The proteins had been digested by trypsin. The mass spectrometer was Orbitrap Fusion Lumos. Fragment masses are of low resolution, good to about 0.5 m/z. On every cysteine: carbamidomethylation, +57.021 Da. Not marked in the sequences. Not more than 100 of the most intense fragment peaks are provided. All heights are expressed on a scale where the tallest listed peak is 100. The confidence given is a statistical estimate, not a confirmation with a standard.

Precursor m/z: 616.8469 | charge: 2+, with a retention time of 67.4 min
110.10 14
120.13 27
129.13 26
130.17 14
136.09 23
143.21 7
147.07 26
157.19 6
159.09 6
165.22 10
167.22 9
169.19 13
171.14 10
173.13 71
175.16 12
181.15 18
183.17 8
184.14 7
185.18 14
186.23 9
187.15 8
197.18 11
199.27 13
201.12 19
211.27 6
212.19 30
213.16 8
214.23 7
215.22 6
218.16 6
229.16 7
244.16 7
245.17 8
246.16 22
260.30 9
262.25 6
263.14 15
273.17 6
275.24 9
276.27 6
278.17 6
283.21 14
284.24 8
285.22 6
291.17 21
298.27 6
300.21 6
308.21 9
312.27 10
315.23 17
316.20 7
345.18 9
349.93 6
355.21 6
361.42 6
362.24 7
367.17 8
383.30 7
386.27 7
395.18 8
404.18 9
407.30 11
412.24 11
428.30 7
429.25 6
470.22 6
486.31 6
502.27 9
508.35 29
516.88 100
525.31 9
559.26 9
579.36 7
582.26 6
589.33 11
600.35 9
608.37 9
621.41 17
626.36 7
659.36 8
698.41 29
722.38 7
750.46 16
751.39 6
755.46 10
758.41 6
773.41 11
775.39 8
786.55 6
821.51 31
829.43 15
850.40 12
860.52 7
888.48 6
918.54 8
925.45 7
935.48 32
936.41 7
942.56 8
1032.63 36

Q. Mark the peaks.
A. y1 +K at 147.07; y2 +I at 260.30; y3 +F at 407.30; y4 +T at 508.35; y5 +L at 621.41; y6 +E at 750.46; y7 +A at 821.51; y8 +N at 935.48; y9 +P at 1032.63; y9^2+ at 516.88; b2 +SI at 201.12; b3 +P at 298.27; b4 +N at 412.24; y1-H2O at 129.13; y8-NH3 at 918.54; b2-H2O at 183.17; b4-NH3 at 395.18; a2 at 173.13; imm F at 120.13; y6 M+1 at 751.39; y8 M+1 at 936.41

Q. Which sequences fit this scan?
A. SIPNAELTFIK
Certainty: 99%

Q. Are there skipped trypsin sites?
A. The peptide contains none.

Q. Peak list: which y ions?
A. y1, y2, y3, y4, y5, y6, y7, y8 and y9.